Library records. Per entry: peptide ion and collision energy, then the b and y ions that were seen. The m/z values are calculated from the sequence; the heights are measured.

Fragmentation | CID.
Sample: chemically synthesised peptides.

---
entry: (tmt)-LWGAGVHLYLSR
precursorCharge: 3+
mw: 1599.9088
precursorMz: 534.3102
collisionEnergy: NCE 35
peak_mz: [175.119, 262.151, 343.254, 375.235, 394.724, 444.259, 472.769, 475.774, 508.288, 529.334, 538.298, 586.355, 613.848, 629.838, 651.382, 657.392, 670.390, 713.906, 714.414, 788.441, 813.482, 887.510, 944.531, 950.541]
y: [0.040, 0.040, 0.040, 0.120, 0.660, 0.040, 0.060, 1.000, 0.090, 0.020, 0.250, 0.110, 0.180, 0.200, 0.860, 0.110, 0.060, 0.040, 0.420, 0.300, 0.810, 0.010, 0.010, 0.020]
ann: ["y(1)", "y(2)", "b(1)", "y(3)", "y(6)++", "y(7)++", "y(8)++", "b(7)++", "y(9)++", "b(2)", "y(4)", "b(3)", "b(9)++", "y(11)++", "y(5)", "b(4)", "b(10)++", "b(11)++", "b(5)", "y(6)", "b(6)", "y(7)", "y(8)", "b(7)"]

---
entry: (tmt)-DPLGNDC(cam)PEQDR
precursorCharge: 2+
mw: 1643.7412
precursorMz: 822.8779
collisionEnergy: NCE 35
peak_mz: [290.146, 345.197, 418.204, 442.250, 547.247, 555.334, 602.257, 612.355, 644.300, 650.783, 726.398, 804.331, 841.425, 919.357, 1001.456, 1033.400, 1090.422, 1203.506, 1227.551, 1300.559, 1355.610, 1470.637]
y: [0.010, 0.550, 0.100, 0.020, 0.020, 0.090, 0.010, 0.060, 0.120, 0.070, 0.090, 1.000, 0.850, 0.050, 0.180, 0.040, 0.110, 0.020, 0.100, 0.730, 0.020, 0.160]
ann: ["y(2)", "b(1)", "y(3)", "b(2)", "y(4)", "b(3)", "y(10)++", "b(4)", "y(5)", "y(11)++", "b(5)", "y(6)", "b(6)", "y(7)", "b(7)", "y(8)", "y(9)", "y(10)", "b(9)", "y(11)", "b(10)", "b(11)"]

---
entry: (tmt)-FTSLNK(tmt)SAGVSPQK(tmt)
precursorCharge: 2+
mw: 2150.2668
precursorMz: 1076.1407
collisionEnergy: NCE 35
peak_mz: [376.276, 377.239, 458.277, 478.286, 504.334, 565.318, 601.387, 618.871, 654.390, 678.402, 680.422, 682.901, 688.419, 732.435, 737.443, 775.951, 787.488, 792.445, 793.985, 824.477, 837.501, 844.509, 888.506, 915.546, 1002.578, 1149.703, 1236.735, 1307.772, 1359.836, 1364.794, 1463.862, 1473.879, 1550.894, 1586.963, 1673.995, 1775.043, 1776.006]
y: [0.340, 0.140, 0.010, 0.070, 0.060, 0.140, 1.000, 0.010, 0.040, 0.090, 0.090, 0.080, 0.970, 0.110, 0.060, 0.140, 0.100, 0.170, 0.110, 0.040, 0.140, 0.490, 0.500, 0.340, 0.460, 0.420, 0.250, 0.320, 0.180, 0.270, 0.720, 0.200, 0.650, 0.050, 0.100, 0.080, 0.220]
ann: ["y(1)", "b(1)", "y(7)++", "b(2)", "y(2)", "b(3)", "y(3)", "b(7)++", "b(8)++", "b(4)", "y(9)++", "b(9)++", "y(4)", "b(10)++", "y(10)++", "b(11)++", "y(5)", "b(5)", "y(11)++", "b(12)++", "y(12)++", "y(6)", "b(13)++", "y(7)", "y(8)", "b(6)", "b(7)", "b(8)", "y(9)", "b(9)", "b(10)", "y(10)", "b(11)", "y(11)", "y(12)", "y(13)", "b(13)"]

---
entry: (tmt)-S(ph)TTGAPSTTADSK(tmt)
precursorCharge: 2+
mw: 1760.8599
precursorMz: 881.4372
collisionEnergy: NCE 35
peak_mz: [376.276, 397.169, 463.308, 518.280, 578.335, 599.264, 649.372, 656.285, 683.357, 727.323, 750.419, 824.375, 851.467, 938.499, 1035.552, 1106.589, 1163.611, 1184.540, 1264.658, 1299.567, 1365.706]
y: [0.040, 0.060, 0.690, 0.010, 0.070, 0.010, 0.070, 0.040, 0.020, 0.580, 0.080, 0.680, 0.090, 0.030, 1.000, 0.120, 0.180, 0.020, 0.100, 0.280, 0.150]
ann: ["y(1)", "b(1)", "y(2)", "y(8)++", "y(3)", "b(3)", "y(4)", "b(4)", "y(12)++", "b(5)", "y(5)", "b(6)", "y(6)", "y(7)", "y(8)", "y(9)", "y(10)", "b(10)", "y(11)", "b(11)", "y(12)"]

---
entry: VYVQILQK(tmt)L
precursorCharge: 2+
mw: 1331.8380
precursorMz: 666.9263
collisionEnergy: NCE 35
peak_mz: [263.139, 362.207, 486.326, 489.360, 490.266, 535.860, 601.379, 603.350, 617.418, 716.434, 730.502, 843.586, 844.493, 971.645]
y: [0.020, 0.020, 0.050, 0.120, 0.060, 0.160, 1.000, 0.130, 0.210, 0.090, 0.180, 0.070, 0.090, 0.040]
ann: ["b(2)", "b(3)", "y(6)++", "y(2)", "b(4)", "y(7)++", "b(8)++", "b(5)", "y(3)", "b(6)", "y(4)", "y(5)", "b(7)", "y(6)"]

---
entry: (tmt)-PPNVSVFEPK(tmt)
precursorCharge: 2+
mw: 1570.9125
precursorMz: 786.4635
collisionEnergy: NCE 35
peak_mz: [376.276, 473.328, 538.319, 602.371, 637.387, 724.419, 749.440, 823.488, 848.508, 935.540, 970.556, 1034.608, 1099.599, 1148.651, 1196.651, 1245.704]
y: [0.100, 1.000, 0.100, 0.060, 0.180, 0.160, 0.180, 0.170, 0.070, 0.230, 0.200, 0.040, 0.890, 0.030, 0.010, 0.160]
ann: ["y(1)", "y(2)", "b(3)", "y(3)", "b(4)", "b(5)", "y(4)", "b(6)", "y(5)", "y(6)", "b(7)", "y(7)", "b(8)", "y(8)", "b(9)", "y(9)"]

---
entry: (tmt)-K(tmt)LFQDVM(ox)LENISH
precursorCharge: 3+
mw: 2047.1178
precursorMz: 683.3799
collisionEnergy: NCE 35
peak_mz: [243.109, 294.218, 350.760, 356.193, 424.294, 430.203, 470.236, 479.737, 488.323, 537.250, 545.837, 587.428, 595.371, 599.278, 601.280, 668.889, 674.814, 700.512, 712.362, 725.431, 731.356, 789.952, 846.973, 847.581, 859.398, 903.515, 947.031, 958.466, 975.639, 1073.493, 1090.666, 1189.734]
y: [0.219, 0.031, 0.031, 0.062, 0.094, 0.031, 0.125, 0.031, 0.125, 0.094, 0.906, 0.219, 0.500, 0.094, 0.250, 1.000, 0.281, 0.062, 0.062, 0.312, 0.062, 0.625, 0.875, 0.531, 0.125, 0.719, 0.625, 0.125, 0.031, 0.031, 0.062, 0.062]
ann: ["y(2)", "b(1)++", "b(2)++", "y(3)", "b(3)++", "y(7)++", "y(4)", "y(8)++", "b(4)++", "y(9)++", "b(5)++", "b(1)", "b(6)++", "y(5)", "y(10)++", "b(7)++", "y(11)++", "b(2)", "y(6)", "b(8)++", "y(12)++", "b(9)++", "b(10)++", "b(3)", "y(7)", "b(11)++", "b(12)++", "y(8)", "b(4)", "y(9)", "b(5)", "b(6)"]

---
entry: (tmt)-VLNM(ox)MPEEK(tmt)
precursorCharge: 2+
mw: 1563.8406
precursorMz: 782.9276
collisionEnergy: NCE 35
peak_mz: [329.239, 376.276, 442.323, 505.318, 556.366, 634.361, 703.401, 731.414, 834.442, 862.454, 1009.490, 1060.537, 1123.532, 1189.579, 1236.617]
y: [0.340, 0.260, 0.260, 0.300, 0.290, 0.040, 0.180, 1.000, 0.290, 0.330, 0.080, 0.230, 0.170, 0.120, 0.190]
ann: ["b(1)", "y(1)", "b(2)", "y(2)", "b(3)", "y(3)", "b(4)", "y(4)", "b(5)", "y(5)", "y(6)", "b(7)", "y(7)", "b(8)", "y(8)"]

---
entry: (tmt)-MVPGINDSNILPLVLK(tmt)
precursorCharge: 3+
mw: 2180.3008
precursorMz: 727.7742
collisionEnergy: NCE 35
peak_mz: [361.211, 376.276, 399.786, 456.328, 460.279, 489.360, 512.870, 557.332, 569.892, 588.428, 613.408, 614.353, 670.921, 701.512, 798.565, 841.480, 861.522, 911.649, 1024.733, 1043.539, 1157.582, 1225.808, 1270.666, 1383.750]
y: [0.046, 0.692, 0.369, 0.277, 0.277, 0.585, 0.031, 0.031, 0.031, 0.215, 0.185, 0.369, 0.169, 0.139, 1.000, 0.031, 0.062, 0.369, 0.215, 0.031, 0.031, 0.031, 0.108, 0.292]
ann: ["b(1)", "y(1)", "y(5)++", "y(6)++", "b(2)", "y(2)", "y(7)++", "b(3)", "y(8)++", "y(3)", "y(9)++", "b(4)", "y(10)++", "y(4)", "y(5)", "b(6)", "y(14)++", "y(6)", "y(7)", "b(8)", "b(9)", "y(9)", "b(10)", "b(11)"]